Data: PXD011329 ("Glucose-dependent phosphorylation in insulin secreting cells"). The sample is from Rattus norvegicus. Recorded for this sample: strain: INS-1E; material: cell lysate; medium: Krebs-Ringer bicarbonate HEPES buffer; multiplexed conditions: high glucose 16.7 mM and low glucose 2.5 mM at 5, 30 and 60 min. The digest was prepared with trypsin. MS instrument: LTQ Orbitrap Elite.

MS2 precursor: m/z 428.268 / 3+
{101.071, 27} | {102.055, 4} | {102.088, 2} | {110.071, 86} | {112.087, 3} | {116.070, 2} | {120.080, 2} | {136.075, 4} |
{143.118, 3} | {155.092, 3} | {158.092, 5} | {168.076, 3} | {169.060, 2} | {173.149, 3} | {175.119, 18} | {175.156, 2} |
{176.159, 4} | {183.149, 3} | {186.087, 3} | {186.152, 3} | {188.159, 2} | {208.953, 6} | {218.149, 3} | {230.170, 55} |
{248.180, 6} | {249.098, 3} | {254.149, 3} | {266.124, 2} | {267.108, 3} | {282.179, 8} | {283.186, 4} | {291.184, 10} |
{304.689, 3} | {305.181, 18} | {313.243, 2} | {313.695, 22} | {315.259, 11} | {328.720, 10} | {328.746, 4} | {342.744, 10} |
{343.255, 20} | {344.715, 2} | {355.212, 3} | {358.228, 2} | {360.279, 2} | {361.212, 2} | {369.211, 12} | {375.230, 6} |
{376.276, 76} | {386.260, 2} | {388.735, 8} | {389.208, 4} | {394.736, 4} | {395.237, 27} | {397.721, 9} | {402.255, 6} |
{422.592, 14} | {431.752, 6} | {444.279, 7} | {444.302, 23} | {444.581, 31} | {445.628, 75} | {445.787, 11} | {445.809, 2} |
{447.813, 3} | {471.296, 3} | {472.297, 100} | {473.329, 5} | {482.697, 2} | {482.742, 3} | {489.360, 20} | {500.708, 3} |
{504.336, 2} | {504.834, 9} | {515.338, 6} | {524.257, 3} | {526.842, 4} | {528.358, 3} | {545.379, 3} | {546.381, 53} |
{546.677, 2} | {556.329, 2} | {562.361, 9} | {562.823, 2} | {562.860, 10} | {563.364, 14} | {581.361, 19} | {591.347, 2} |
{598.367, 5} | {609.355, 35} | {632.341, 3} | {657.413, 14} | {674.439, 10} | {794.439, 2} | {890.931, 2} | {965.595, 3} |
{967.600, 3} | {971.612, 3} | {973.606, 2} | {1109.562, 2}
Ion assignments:
ion	m/z
y1	376.276
y2	489.360
y3	546.381
y4	674.439
b1	343.255
b2	472.297
b3	609.355
b3^2	305.181
b4^2	369.211
b5	794.439
b5^2	397.721
y4-NH3	657.413
b3-H2O	591.347
b5-NH3^2	389.208
a1	315.259
a2	444.302
a3	581.361
precursor-NH3^3	422.592
internal QG-CO	158.092
internal QG	186.087
internal EH-H2O	249.098
internal HQ	266.124
internal EH	267.108
Imm-Q	101.071
Imm-E	102.055
Imm-H	110.071
cleaved tag	230.170
Best match: [+229.1629]-LEHQGIK[+229.1629]
Match probability: 99%
Modifications: a TMT 6/10/11-plex tag on the N-terminus and a TMT 6/10/11-plex tag on K7
Formula: C52[13C]8H101N13[15N]2O15
Calculated mass: 1281.7811 Da
Explained intensity: 58%
Backbone bonds with an ion: 6 of 6
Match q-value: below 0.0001
Observed mass: 1281.782 Da
Order not fixed by the main ion series: none